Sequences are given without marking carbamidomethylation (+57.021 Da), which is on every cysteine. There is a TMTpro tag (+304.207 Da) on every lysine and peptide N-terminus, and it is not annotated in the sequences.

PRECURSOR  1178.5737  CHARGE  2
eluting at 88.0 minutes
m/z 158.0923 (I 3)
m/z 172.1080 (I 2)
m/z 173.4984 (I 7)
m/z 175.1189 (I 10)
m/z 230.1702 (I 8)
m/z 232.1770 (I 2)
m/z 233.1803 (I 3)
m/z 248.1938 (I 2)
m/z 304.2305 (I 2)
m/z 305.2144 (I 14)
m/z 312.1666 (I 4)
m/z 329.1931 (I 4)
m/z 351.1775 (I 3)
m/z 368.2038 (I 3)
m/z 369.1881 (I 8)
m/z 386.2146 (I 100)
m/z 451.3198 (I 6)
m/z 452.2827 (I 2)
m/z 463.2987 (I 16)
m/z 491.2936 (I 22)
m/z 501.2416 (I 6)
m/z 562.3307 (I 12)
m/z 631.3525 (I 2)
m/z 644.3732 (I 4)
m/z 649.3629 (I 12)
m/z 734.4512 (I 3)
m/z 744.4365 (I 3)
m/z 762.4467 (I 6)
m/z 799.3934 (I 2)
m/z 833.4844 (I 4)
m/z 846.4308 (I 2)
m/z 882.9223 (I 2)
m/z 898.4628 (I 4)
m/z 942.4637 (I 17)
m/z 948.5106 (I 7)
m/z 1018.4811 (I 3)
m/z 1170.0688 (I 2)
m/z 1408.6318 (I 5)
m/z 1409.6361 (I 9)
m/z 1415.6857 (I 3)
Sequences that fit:
1. WASLADSYTDAGLAEDGPGR | 0.99
Error: +1.1 ppm
Matched intensity: 80%
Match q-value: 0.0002
Protein: Centrosomal protein 170B (Cep170b, D4A1G8)
Taxon: Rattus norvegicus
Measured neutral mass: 2355.133 Da
Residues whose order the peaks leave open: S7-D10, A11-E15, P18-G19
Fragment ions: y1-NH3 158.09; y1 175.12; whole tag 305.21; y3-NH3 312.17; y3 329.19; y4-H2O 368.20; y4-NH3 369.19; y4 386.21; a1 463.30; b1 491.29; y5 501.24; b2 562.33; b3-H2O 631.35; b3 649.36; a4 734.45; b4-H2O 744.44; b4 762.45; b5 833.48; y10 942.46; b6 948.51; prec-NH3^2 1170.07; y14 1408.63

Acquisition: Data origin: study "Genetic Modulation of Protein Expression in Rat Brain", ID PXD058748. This sample is of Rattus norvegicus origin. Recorded for this sample: material: whole brain. Digested with trypsin. Acquisition: HCD on Orbitrap Fusion.